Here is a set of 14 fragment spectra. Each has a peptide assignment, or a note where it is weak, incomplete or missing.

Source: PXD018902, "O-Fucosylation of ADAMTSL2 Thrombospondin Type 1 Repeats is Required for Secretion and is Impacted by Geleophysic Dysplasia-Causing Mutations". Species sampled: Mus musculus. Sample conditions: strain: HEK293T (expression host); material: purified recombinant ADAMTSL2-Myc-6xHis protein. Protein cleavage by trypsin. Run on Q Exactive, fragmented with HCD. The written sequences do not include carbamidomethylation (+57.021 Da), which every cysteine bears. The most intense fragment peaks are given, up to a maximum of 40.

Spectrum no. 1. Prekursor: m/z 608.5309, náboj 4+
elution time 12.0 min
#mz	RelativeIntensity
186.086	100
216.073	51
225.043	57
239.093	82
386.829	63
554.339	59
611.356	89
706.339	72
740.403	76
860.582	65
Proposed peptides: {"GQESNEVCKQASGGVCEGPPRGK": "uncertain"}
Annotated peaks:
  186.086 b2
  554.339 y5
  611.356 y6
  706.339 y20+++
  740.403 y7

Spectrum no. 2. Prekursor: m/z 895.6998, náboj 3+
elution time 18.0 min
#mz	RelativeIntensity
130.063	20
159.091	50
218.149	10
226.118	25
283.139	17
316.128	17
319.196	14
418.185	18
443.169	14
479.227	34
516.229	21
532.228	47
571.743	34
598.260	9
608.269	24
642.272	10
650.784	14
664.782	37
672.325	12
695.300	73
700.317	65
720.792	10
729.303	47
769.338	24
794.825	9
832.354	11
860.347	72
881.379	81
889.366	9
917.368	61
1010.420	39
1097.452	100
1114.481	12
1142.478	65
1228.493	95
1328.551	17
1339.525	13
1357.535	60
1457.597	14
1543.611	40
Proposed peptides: {"TCRNPACGPQWEMSEWSECTAK": "secure"}
Annotated peaks:
  159.091 Imm-W
  218.149 y2
  226.118 int. PQ
  283.139 int. NPA
  316.128 int. WE
  319.196 y3
  418.185 b3
  443.169 int. NPAC
  479.227 y4
  532.228 b4
  571.743 b10++
  608.269 y5
  664.782 b11++
  672.325 a6
  695.300 y6
  700.317 b6
  720.792 b12-NH3++
  729.303 b12++
  794.825 b13++
  832.354 a7
  860.347 b7
  881.379 y7
  917.368 b8
  1010.420 y8
  1097.452 y9
  1114.481 a10
  1142.478 b10
  1228.493 y10
  1328.551 b11
  1339.525 y11-H2O
  1357.535 y11
  1457.597 b12
  1543.611 y12

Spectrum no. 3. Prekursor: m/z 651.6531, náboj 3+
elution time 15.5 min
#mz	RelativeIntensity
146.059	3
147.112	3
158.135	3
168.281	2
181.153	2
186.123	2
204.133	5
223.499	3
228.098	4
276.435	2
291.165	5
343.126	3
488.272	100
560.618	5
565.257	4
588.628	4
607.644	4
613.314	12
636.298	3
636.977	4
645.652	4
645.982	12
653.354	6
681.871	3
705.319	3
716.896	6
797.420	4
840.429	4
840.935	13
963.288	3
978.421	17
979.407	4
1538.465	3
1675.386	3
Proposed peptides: {"DGTSCKLTDLRGVCVSGK": "probable"}
Annotated peaks:
  147.112 y1
  186.123 y2-H2O
  204.133 y2
  291.165 y3
  343.126 b4-H2O
  488.272 y9++
  560.618 y15+++
  613.314 y17+++
  645.652 prec-H2O+++
  645.982 prec-NH3+++
  716.896 y13++
  840.429 y15++
  978.421 b9

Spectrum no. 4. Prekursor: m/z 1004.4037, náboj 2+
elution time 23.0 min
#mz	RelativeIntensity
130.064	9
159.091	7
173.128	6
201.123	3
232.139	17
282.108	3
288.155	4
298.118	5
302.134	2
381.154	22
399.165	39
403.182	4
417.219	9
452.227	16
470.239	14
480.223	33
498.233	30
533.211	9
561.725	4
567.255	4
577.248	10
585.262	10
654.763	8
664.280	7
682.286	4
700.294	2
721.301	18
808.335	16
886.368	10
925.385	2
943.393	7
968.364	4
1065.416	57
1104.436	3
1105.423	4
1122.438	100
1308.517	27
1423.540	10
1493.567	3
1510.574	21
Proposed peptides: {"[-17.0265]-QWTVSDWGPCSGSCGQGR": "secure"}
Annotated peaks:
  159.091 Imm-W
  173.128 int. TV-CO
  201.123 int. TV
  232.139 y2
  288.155 int. TVS
  298.118 b2
  302.134 int. VSD
  381.154 b3-H2O
  399.165 b3
  403.182 int. TVSD
  417.219 y4
  470.239 a4
  480.223 b4-H2O
  498.233 b4
  533.211 y10++
  561.725 y11++
  567.255 b5-H2O
  577.248 y5
  585.262 b5
  654.763 y12++
  664.280 y6
  682.286 b6-H2O
  700.294 b6
  721.301 y7
  808.335 y8
  886.368 b7
  925.385 b8-H2O
  943.393 b8
  968.364 y9
  1065.416 y10
  1104.436 y11-H2O
  1122.438 y11
  1308.517 y12
  1423.540 y13
  1510.574 y14

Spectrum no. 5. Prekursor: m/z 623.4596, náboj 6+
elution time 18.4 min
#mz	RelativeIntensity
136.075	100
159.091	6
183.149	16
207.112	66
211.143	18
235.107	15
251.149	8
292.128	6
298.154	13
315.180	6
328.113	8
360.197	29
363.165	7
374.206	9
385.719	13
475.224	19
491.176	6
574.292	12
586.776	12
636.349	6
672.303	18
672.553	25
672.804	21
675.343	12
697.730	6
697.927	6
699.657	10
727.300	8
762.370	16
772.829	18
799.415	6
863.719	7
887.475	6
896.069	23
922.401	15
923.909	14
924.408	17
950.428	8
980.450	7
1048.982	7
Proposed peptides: {"AYQWKPLYPDDYVHISSKPCDLHCSTVDGQR": "secure"}
Annotated peaks:
  136.075 Imm-Y
  159.091 Imm-W
  183.149 int. PL-CO
  207.112 a2
  211.143 int. PL
  235.107 b2
  251.149 int. HI
  292.128 int. YQ
  315.180 int. WK
  328.113 int. PDD
  360.197 y3
  363.165 b3
  374.206 int. PLY
  475.224 y4
  491.176 int. YPDD
  574.292 y5
  586.776 y10++
  675.343 y6
  699.657 y18+++
  727.300 int. PDDYVH
  762.370 y7
  772.829 y13++
  863.719 y22+++
  887.475 b7
  896.069 y23+++
  922.401 y8
  923.909 y16++
  924.408 y16++ isotope
  950.428 y24+++
  980.450 y17++
  1048.982 y18++

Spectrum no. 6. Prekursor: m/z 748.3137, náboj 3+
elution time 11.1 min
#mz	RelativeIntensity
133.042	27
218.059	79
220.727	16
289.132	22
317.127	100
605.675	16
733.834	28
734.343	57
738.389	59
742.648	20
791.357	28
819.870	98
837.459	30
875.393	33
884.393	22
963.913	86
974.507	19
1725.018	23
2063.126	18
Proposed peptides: {"CGVCQGDGSSCTHVTGNYRK": "probable"}
Annotated peaks:
  133.042 a1
  218.059 b2
  289.132 a3
  317.127 b3
  733.834 y13++
  738.389 y6
  742.648 prec-NH3+++
  791.357 y14++
  819.870 y15++
  837.459 y7
  875.393 y16-NH3++
  963.913 y17++
  974.507 y8

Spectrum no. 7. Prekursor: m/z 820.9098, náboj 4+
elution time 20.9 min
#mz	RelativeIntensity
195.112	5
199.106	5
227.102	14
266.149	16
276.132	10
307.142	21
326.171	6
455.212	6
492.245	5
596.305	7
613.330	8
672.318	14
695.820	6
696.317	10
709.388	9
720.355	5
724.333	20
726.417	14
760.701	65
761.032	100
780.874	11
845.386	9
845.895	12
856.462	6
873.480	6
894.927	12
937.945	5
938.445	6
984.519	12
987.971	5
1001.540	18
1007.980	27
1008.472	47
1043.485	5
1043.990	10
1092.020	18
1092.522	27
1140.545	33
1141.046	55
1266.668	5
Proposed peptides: {"LGLNSQLFQPPAPEVELGPSRGQESNEVCK": "probable"}
Annotated peaks:
  195.112 int. PP
  199.106 int. PE-CO
  227.102 int. PE
  266.149 int. PPA
  276.132 int. FQ
  307.142 y2
  326.171 int. PEV
  455.212 int. PEVE
  492.245 int. PPAPE
  596.305 b6-NH3
  613.330 b6
  672.318 y18+++
  695.820 y12++
  696.317 y12++ isotope
  709.388 b7-NH3
  724.333 y13++
  726.417 b7
  760.701 y21+++
  761.032 y21+++ isotope
  780.874 y14++
  845.386 y15++
  845.895 y15++ isotope
  856.462 b8-NH3
  873.480 b8
  894.927 y16++
  984.519 b9-NH3
  1001.540 b9
  1007.980 y18++
  1043.485 y19++
  1043.990 y19++ isotope
  1092.020 y20++
  1092.522 y20++ isotope
  1140.545 y21++
  1141.046 y21++ isotope
  1266.668 b12

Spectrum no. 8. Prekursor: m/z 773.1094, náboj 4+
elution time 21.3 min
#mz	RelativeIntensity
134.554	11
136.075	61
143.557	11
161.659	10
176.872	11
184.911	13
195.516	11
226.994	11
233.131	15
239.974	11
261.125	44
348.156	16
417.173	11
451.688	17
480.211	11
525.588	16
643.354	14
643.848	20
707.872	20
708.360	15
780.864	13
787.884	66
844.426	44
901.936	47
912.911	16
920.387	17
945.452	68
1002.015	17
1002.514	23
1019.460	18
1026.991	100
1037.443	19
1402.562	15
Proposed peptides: {"M[+15.9949]LSPGFDSSVYSDLCEATEAVRPEERK": "probable"}
Annotated peaks:
  136.075 Imm-Y
  233.131 a2
  261.125 b2
  348.156 b3
  417.173 int. PGFD
  525.588 y13+++
  643.354 y11++
  707.872 y12++
  787.884 y13++
  844.426 y14++
  901.936 y15++
  920.387 b9-H2O
  945.452 y16++
  1019.460 b10-H2O
  1026.991 y17++
  1037.443 b10
  1402.562 b13

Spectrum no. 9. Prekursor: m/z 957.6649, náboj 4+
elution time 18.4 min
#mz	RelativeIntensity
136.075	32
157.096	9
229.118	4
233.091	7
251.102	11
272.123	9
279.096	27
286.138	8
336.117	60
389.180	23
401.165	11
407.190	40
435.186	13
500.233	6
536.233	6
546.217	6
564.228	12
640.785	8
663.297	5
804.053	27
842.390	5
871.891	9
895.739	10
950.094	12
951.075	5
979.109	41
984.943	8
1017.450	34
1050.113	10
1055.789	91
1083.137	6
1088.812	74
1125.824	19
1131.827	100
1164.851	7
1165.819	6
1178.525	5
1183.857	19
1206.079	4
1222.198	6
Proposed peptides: {"YDGVEVDDSYCDALTRPEPVHEFCAGRECQPR": "probable"}
Annotated peaks:
  136.075 Imm-Y
  157.096 int. GV
  229.118 int. VE
  251.102 a2
  272.123 y4-NH3++
  279.096 b2
  286.138 int. GVE
  336.117 b3
  401.165 int. DGVE
  407.190 a4
  435.186 b4
  536.233 a5
  546.217 b5-H2O
  564.228 b5
  640.785 y10++
  663.297 b6
  804.053 y20+++
  842.390 y21+++
  871.891 y14++
  895.739 y22+++
  950.094 y23+++
  979.109 y24+++
  984.943 y16++
  1017.450 y25+++
  1055.789 y26+++
  1088.812 y27+++
  1131.827 y28+++
  1164.851 y29+++
  1183.857 y30+++
  1222.198 y31+++

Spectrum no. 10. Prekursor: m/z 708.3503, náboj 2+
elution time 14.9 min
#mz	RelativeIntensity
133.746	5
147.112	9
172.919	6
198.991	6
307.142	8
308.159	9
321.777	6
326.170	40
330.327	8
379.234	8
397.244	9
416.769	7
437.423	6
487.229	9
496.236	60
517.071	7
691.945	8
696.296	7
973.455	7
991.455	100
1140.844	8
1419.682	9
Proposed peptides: {"[-17.0265]-QLTVPARDGTSCK": "probable"}
Annotated peaks:
  147.112 y1
  307.142 y2
  308.159 b3-H2O
  326.170 b3
  487.229 y9-H2O++
  496.236 y9++
  973.455 y9-H2O
  991.455 y9

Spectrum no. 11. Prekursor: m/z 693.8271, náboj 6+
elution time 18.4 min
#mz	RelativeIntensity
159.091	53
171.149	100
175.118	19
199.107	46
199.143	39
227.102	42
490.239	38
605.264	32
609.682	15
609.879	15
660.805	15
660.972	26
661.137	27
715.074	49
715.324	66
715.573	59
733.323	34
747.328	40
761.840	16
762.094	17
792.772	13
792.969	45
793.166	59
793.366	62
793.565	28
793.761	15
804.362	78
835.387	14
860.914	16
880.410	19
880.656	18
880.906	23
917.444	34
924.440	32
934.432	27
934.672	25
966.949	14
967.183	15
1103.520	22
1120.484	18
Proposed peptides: {"VVPESQCQTETKPLAIHPCGDKNCPAHWLAQDWER": "probable"}
Annotated peaks:
  159.091 Imm-W
  171.149 a2
  175.118 y1
  199.107 int. PE-CO
  199.143 b2
  227.102 int. PE
  490.239 y3
  605.264 y4
  660.805 y33^6
  660.972 y33^6 isotope
  661.137 y33^6 2nd isotope
  733.323 y5
  747.328 y18+++
  804.362 y6
  917.444 y7
  924.440 y23+++
  1103.520 y8
  1120.484 y18++

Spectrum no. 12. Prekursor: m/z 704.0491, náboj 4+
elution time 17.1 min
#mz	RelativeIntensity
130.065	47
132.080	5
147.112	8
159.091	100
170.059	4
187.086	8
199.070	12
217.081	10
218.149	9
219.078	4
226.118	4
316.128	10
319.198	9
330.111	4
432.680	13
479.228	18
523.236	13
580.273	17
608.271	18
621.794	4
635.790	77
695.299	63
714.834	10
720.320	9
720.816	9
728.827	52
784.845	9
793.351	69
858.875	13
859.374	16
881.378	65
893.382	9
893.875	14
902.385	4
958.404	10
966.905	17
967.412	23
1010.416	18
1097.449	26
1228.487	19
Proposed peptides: {"KTCRNPACGPQWEMSEWSECTAK": "secure"}
Annotated peaks:
  147.112 y1
  159.091 Imm-W
  199.070 int. SE-H2O
  217.081 int. SE
  218.149 y2
  219.078 int. MS
  226.118 int. PQ
  316.128 int. WE
  319.198 y3
  432.680 y7-NH3++
  479.228 y4
  523.236 b9++
  608.271 y5
  635.790 b11++
  695.299 y6
  720.320 b12-NH3++
  720.816 b12-NH3++ isotope
  728.827 b12++
  784.845 b13-NH3++
  793.351 b13++
  858.875 b14++
  859.374 b14++ isotope
  881.378 y7
  893.382 b15-H2O++
  893.875 b15-NH3++
  902.385 b15++
  958.404 b16-NH3++
  966.905 b16++
  967.412 b16++ isotope
  1010.416 y8
  1097.449 y9
  1228.487 y10

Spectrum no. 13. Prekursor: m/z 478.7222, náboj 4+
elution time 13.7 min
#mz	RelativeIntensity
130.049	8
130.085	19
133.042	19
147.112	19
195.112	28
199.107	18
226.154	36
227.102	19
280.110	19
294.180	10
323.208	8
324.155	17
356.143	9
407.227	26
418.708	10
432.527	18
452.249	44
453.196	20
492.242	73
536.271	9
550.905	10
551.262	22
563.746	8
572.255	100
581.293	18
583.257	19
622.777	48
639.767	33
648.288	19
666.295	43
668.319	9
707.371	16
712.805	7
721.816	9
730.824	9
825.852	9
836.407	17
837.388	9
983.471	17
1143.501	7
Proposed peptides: {"KPPEESTCFERPCFK": "secure"}
Annotated peaks:
  130.085 y1-NH3
  133.042 Imm-C(cam)
  147.112 y1
  195.112 int. PP
  199.107 int. PE-CO
  226.154 b2
  227.102 int. PE
  294.180 y2
  323.208 b3
  324.155 int. PPE
  356.143 int. PEE
  418.708 y6++
  452.249 b4
  453.196 int. PPEE
  492.242 y7++
  551.262 y4
  563.746 y8-NH3++
  572.255 y8++
  581.293 b5
  622.777 y9++
  666.295 y10++
  668.319 b6
  707.371 y5
  721.816 y11-H2O++
  730.824 y11++
  836.407 y6
  983.471 y7
  1143.501 y8

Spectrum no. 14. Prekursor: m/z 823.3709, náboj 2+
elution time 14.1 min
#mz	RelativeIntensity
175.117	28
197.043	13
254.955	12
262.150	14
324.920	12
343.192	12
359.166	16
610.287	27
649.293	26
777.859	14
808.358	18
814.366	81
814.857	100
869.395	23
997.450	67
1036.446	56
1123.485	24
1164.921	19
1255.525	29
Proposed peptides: {"SFREEQCVSFNSR": "secure"}
Annotated peaks:
  175.117 y1
  262.150 y2
  359.166 y3-NH3
  610.287 y5
  649.293 b5
  814.366 prec-H2O++
  814.857 prec-NH3++
  869.395 y7
  997.450 y8
  1036.446 b8
  1123.485 b9
  1255.525 y10